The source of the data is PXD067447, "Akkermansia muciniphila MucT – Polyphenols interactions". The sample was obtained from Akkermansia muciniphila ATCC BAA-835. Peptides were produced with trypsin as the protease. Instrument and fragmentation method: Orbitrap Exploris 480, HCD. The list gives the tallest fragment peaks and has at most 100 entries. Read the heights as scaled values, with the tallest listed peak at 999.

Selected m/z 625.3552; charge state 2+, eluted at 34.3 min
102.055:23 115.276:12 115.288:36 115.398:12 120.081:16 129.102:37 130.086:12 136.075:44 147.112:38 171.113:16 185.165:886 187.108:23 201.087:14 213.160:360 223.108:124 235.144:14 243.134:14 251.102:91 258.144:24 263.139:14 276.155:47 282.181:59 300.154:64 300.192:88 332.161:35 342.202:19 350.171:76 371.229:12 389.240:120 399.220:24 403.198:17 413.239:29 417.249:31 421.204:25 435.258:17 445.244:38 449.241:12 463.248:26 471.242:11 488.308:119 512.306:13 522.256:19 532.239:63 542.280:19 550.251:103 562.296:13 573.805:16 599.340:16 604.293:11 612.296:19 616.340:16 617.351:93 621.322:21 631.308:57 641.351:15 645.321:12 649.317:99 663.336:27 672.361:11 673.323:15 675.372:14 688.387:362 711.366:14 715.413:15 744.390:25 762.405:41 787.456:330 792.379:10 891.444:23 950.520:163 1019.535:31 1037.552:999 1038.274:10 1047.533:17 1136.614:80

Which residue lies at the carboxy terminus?
K, that is, lysine.

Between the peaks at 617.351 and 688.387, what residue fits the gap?
Here the gap is 71.036, a match for alanine (A) with its residue mass of 71.037.

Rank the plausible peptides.
LVSYVAEVLEK - high

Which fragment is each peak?
102.055 (E immonium) | 129.102 (y(1)-H2O) | 130.086 (y(1)-NH3) | 136.075 (Y immonium) | 147.112 (y(1)) | 171.113 (int VA) | 185.165 (a(2)) | 187.108 (int VS) | 201.087 (int AE) | 213.160 (b(2)) | 223.108 (int SY-CO) | 235.144 (int YV-CO) | 243.134 (int LE) | 251.102 (int SY) | 258.144 (y(2)-H2O) | 263.139 (int YV) | 276.155 (y(2)) | 282.181 (b(3)-H2O) | 300.154 (int VAE) | 300.192 (b(3)) | 332.161 (int VSY-H2O) | 342.202 (int EVL) | 350.171 (int VSY) | 371.229 (y(3)-H2O) | 389.240 (y(3)) | 413.239 (int AEVL) | 445.244 (b(4)-H2O) | 449.241 (int VSYV) | 471.242 (int EVLE) | 488.308 (y(4)) | 599.340 (y(5)-H2O) | 617.351 (y(5)) | 688.387 (y(6)) | 744.390 (b(7)-H2O) | 762.405 (b(7)) | 787.456 (y(7)) | 950.520 (y(8)) | 1019.535 (y(9)-H2O) | 1037.552 (y(9)) | 1136.614 (y(10))

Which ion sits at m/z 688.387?
Ion y(6) is the peak at m/z 688.387: the last 6 residues (AEVLEK), charge 1+.

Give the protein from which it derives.
Tetratricopeptide TPR_2 repeat protein (Amuc_0544, B2UP12), residues 245 to 255.